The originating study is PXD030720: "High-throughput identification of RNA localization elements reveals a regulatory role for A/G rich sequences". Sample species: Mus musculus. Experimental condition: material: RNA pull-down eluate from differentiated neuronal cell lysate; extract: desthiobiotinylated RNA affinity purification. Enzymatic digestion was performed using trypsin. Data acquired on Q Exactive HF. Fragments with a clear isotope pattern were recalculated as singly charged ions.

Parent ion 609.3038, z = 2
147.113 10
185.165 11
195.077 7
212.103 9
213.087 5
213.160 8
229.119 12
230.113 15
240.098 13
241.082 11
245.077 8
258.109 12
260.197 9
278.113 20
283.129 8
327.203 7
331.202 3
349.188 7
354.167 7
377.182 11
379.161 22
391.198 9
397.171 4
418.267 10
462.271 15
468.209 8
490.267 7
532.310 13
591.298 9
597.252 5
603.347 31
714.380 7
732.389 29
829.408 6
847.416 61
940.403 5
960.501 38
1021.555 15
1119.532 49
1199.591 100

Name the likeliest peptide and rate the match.
QELDEANGTIK (confident, 99%)

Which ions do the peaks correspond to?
{"847.416": "y8", "960.501": "y9", "603.347": "y6", "732.389": "y7", "230.113": "a2", "532.310": "y5", "240.098": "b2-H2O", "229.119": "int LD", "258.109": "b2", "241.082": "b2-NH3", "418.267": "y4", "147.113": "y1", "260.197": "y2", "468.209": "b4-H2O", "245.077": "int DE", "354.167": "b3-NH3", "714.380": "y7-H2O", "829.408": "y8-H2O", "940.403": "b9-H2O", "597.252": "b5-H2O"}

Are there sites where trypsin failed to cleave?
No.